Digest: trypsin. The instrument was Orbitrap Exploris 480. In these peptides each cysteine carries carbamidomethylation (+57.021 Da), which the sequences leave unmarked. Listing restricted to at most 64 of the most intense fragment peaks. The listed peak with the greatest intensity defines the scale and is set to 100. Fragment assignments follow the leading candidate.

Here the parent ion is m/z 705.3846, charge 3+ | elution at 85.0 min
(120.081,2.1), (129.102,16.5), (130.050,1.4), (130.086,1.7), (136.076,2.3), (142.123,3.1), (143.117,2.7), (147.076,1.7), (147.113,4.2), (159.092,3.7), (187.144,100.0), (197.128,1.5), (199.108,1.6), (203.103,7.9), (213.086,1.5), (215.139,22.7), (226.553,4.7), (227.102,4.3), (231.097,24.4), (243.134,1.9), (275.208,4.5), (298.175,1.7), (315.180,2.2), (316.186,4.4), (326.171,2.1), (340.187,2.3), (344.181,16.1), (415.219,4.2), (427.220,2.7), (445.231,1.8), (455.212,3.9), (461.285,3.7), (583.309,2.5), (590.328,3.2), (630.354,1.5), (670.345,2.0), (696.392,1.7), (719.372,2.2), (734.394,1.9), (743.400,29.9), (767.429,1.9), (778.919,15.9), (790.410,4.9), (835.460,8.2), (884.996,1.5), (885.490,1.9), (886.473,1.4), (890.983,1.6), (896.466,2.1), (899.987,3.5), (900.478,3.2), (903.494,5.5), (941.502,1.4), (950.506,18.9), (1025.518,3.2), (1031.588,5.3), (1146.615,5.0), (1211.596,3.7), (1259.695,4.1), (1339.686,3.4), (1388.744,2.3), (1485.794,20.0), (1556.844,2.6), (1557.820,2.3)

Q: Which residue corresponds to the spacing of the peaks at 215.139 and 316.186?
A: The match is threonine (T): gap 101.047, residue mass 101.048.

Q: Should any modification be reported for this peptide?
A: No modifications to list.

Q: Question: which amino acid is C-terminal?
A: Lysine [K].

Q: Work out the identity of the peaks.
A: y1-H2O 129.102, y1-NH3 130.086, y1 147.113, W immonium 159.092, a2 187.144, b2-H2O 197.128, int PE-CO 199.108, int TE-CO 203.103, int TE-H2O 213.086, b2 215.139, int PE 227.102, int TE 231.097, int EL 243.134, y2 275.208, b3-H2O 298.175, int WK 315.180, b3 316.186, int ITE-H2O 326.171, int PEL 340.187, int ITE 344.181, int TELA 415.219, b4-H2O 427.220, b4 445.231, int PELD 455.212, y3 461.285, int PELDK 583.309, y4 590.328, y10++ 630.354, int PELDKL 696.392, y5 719.372, y12-H2O++ 734.394, y12++ 743.400, y13++ 778.919, y6 790.410, y14++ 835.460, y7-H2O 885.490, y7-NH3 886.473, y15-H2O++ 890.983, y15++ 899.987, y7 903.494, y16-H2O++ 941.502, y16++ 950.506, y8 1031.588, y9 1146.615, y10 1259.695, y11 1388.744, y12 1485.794, y13 1556.844

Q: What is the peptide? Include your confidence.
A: TITELAPELDKLAEEWKK (confidence 99%)

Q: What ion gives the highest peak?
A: m/z: 187.144 | Ion: a2 | Description: the first 2 residues (TI), charge 1+, minus CO

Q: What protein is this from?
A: Fe-S oxidoreductase (Ferpe_0414, H9UAL1), residues 419 to 436.

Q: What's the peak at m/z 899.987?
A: The ion y15++ accounts for m/z 899.987: the last 15 residues (ELAPELDKLAEEWKK), charge 2+.

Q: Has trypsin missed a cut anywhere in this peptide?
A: Missed cleavages: 2; C-terminal to K11 and K17.